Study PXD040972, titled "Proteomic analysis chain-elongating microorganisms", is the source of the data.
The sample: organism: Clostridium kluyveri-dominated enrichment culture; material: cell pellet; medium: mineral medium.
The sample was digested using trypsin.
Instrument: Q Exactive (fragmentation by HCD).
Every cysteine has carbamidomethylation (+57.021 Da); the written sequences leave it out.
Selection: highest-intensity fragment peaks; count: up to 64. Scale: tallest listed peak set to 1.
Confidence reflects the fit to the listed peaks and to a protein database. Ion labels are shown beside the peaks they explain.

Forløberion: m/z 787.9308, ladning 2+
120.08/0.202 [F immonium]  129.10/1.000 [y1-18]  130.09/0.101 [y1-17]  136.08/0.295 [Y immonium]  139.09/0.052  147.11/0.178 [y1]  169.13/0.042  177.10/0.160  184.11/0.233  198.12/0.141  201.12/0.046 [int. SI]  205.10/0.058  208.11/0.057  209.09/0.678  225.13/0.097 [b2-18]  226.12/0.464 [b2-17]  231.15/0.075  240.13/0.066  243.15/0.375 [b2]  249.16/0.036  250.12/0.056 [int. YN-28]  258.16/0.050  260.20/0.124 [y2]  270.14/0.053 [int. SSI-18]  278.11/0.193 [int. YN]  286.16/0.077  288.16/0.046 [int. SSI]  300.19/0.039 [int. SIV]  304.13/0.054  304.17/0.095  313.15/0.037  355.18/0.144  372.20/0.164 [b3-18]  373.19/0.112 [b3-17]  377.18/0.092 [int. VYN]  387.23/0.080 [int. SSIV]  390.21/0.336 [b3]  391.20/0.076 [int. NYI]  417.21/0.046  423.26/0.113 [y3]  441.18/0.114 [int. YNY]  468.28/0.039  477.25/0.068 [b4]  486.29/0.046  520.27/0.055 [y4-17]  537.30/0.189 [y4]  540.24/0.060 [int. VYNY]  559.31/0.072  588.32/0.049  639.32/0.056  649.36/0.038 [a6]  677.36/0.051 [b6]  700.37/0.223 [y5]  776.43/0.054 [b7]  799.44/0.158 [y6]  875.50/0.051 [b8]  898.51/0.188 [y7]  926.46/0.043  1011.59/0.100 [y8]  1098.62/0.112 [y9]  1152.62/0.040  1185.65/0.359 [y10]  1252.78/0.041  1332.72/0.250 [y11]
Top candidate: NKFSSIVVYNYIK
Posterior probability: 99%
Chemical formula: C75H115N17O20; Theoretical neutral mass: 1573.8504 Da; Matched intensity: 72%; Bonds covered: 11 of 12; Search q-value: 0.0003; Residues the ladder does not order: N1-K2